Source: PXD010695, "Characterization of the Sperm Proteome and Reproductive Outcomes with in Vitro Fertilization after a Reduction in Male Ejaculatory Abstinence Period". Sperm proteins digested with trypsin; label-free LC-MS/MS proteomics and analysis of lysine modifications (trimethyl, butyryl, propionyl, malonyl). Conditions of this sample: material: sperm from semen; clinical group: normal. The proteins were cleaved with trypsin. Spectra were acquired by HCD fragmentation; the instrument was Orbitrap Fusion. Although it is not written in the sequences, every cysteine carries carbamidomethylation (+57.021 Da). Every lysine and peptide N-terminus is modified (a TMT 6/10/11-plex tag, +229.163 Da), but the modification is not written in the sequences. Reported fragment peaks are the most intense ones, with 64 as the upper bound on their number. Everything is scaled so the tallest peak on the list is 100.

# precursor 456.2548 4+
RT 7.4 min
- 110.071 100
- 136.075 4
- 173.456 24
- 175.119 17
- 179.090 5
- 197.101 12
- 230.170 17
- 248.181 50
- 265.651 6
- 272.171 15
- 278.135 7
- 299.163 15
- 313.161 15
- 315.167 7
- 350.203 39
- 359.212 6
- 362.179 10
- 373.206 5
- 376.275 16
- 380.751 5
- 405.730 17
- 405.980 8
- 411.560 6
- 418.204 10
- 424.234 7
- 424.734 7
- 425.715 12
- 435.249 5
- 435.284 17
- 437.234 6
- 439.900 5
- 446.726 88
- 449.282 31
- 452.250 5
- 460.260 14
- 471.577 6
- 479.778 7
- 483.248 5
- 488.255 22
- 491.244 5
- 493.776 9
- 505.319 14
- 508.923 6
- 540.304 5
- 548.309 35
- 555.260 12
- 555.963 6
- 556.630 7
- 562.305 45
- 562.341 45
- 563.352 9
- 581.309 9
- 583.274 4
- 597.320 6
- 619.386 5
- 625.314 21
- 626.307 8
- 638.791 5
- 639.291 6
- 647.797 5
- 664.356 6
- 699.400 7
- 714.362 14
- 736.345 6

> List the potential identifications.
TEERQLHHGEK, probability 0.99

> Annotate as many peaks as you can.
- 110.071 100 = imm(H)
- 136.075 4 = unknown
- 173.456 24 = unknown
- 175.119 17 = unknown
- 179.090 5 = unknown
- 197.101 12 = unknown
- 230.170 17 = whole tag
- 248.181 50 = unknown
- 265.651 6 = unknown
- 272.171 15 = unknown
- 278.135 7 = unknown
- 299.163 15 = unknown
- 313.161 15 = unknown
- 315.167 7 = unknown
- 350.203 39 = y4++
- 359.212 6 = unknown
- 362.179 10 = unknown
- 373.206 5 = b4++
- 376.275 16 = y1+
- 380.751 5 = unknown
- 405.730 17 = unknown
- 405.980 8 = unknown
- 411.560 6 = unknown
- 418.204 10 = unknown
- 424.234 7 = unknown
- 424.734 7 = unknown
- 425.715 12 = unknown
- 435.249 5 = unknown
- 435.284 17 = unknown
- 437.234 6 = b5++
- 439.900 5 = b9+++
- 446.726 88 = unknown
- 449.282 31 = unknown
- 452.250 5 = unknown
- 460.260 14 = b2+
- 471.577 6 = unknown
- 479.778 7 = unknown
- 483.248 5 = unknown
- 488.255 22 = unknown
- 491.244 5 = unknown
- 493.776 9 = b6++
- 505.319 14 = y2+
- 508.923 6 = unknown
- 540.304 5 = unknown
- 548.309 35 = unknown
- 555.260 12 = unknown
- 555.963 6 = unknown
- 556.630 7 = unknown
- 562.305 45 = b7++
- 562.341 45 = y3+
- 563.352 9 = unknown
- 581.309 9 = unknown
- 583.274 4 = unknown
- 597.320 6 = unknown
- 619.386 5 = unknown
- 625.314 21 = unknown
- 626.307 8 = unknown
- 638.791 5 = unknown
- 639.291 6 = unknown
- 647.797 5 = unknown
- 664.356 6 = unknown
- 699.400 7 = y4+
- 714.362 14 = unknown
- 736.345 6 = unknown

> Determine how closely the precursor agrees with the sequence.
By calculation the m/z is 456.2547, which means an error of +0.1 ppm.